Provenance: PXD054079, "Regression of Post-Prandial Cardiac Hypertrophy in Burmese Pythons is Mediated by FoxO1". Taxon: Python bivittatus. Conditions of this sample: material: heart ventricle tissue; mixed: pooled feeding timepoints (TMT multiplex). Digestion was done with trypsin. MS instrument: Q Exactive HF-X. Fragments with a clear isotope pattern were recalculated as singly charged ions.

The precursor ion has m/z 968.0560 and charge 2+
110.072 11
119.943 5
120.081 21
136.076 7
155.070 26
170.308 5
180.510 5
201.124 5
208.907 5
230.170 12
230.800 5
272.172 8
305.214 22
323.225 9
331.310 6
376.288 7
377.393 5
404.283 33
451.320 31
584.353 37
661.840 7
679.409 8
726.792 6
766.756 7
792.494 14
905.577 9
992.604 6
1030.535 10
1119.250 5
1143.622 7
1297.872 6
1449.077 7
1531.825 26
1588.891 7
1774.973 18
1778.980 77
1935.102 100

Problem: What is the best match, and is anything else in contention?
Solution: [TMTpro]-VFQLISLMDAQLPR - secure

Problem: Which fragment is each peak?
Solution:
  1935.102 precursor
  584.353 y5
  404.283 b1
  1531.825 y13
  305.214 intact tag
  120.081 Imm-F
  792.494 b4
  1030.535 y9
  905.577 b5
  679.409 b3
  272.172 y2
  376.288 a1
  1143.622 y10
  992.604 b6